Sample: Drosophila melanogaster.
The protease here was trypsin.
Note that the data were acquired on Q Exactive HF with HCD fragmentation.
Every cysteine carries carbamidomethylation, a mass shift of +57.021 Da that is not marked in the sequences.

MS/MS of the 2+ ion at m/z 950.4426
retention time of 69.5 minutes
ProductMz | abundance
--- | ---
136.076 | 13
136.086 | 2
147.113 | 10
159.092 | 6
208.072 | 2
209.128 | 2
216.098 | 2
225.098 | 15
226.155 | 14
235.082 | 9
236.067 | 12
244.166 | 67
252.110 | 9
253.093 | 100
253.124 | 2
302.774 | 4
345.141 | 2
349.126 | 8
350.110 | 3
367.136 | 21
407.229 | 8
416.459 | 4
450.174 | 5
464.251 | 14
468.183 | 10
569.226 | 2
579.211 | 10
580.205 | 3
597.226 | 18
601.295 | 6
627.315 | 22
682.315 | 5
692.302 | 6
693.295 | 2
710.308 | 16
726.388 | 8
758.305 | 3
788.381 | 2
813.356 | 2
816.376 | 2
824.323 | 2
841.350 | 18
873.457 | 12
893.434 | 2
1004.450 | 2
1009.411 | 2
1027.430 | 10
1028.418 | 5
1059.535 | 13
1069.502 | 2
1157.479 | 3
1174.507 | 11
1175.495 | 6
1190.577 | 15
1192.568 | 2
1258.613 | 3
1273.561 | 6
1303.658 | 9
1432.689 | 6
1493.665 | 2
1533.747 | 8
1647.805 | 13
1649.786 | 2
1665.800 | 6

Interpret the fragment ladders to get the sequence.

Precursor m/z 950.4426, charge 2+, neutral mass 1898.871 Da.

Start at 19.018 (water plus a proton) and follow the y series from the C-terminus:
y1 147.113: +128.095 = K
y2 244.166: +97.053 = P
y3 407.229: +163.063 = Y
y4 464.251: +57.022 = G
y5 627.315: +163.064 = Y
y6 726.388: +99.073 = V
y7 873.457: +147.069 = F
y8 1059.535: +186.078 = W
y9 1190.577: +131.042 = M
y10 1303.658: +113.081 = L/I
y11 1432.689: +129.031 = E
y12 1533.747: +101.058 = T
y13 1647.805: +114.058 = N
Spacing between the final y ion and MH+: 252.07 = possibly D + H

b fragments, read from the N-terminus, starting with one proton (1.007):
b2 253.093: +252.086 = possibly D + H
b3 367.136: +114.043 = N
b4 468.183: +101.047 = T
b5 597.226: +129.043 = E
b6 710.308: +113.082 = L/I
b7 841.350: +131.042 = M
b8 1027.430: +186.080 = W
b9 1174.507: +147.077 = F
b10 1273.561: +99.054 = V
b12 1493.665: +220.104 = possibly G + Y
From the end of the b ladder to the whole peptide (MH+, less water): 388.20 = residues not identified by this step

Partial sequence: <gap 252.086>NTELMWFVYGYPK. Mass does not tell L from I, so L stands for either.

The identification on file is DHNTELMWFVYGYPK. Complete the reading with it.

252.086 Da is DH, whose residues add up to 252.086.
Peptide mass: 1898.866 Da (calculated).

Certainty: 99%
Matched peaks:
- 253.093: b2
- 244.166: y2
- 627.315: y5
- 367.136: b3
- 597.226: b5
- 841.350: b7
- 710.308: b6
- 225.098: a2
- 1190.577: y9
- 226.155: y2-H2O
- 464.251: y4
- 136.076: Imm-Y
- 1647.805: y13
- 1059.535: y8
- 873.457: y7
- 1174.507: b9
- 147.113: y1
- 1027.430: b8
- 468.183: b4
- 579.211: b5-H2O
- 1303.658: y10
- 252.110: HN internal
- 235.082: b2-H2O
- 349.126: b3-H2O
- 1533.747: y12
- 726.388: y6
- 407.229: y3
- 1432.689: y11
- 692.302: b6-H2O
- 159.092: Imm-W
- 1273.561: b10
- 450.174: b4-H2O
- 682.315: a6
- 580.205: b5-NH3
- 350.110: b3-NH3
- 1157.479: b9-NH3
- 824.323: b7-NH3
- 345.141: NTE internal
- 1009.411: b8-H2O
- 693.295: b6-NH3
- 1493.665: b12
- 216.098: NT internal
- 813.356: a7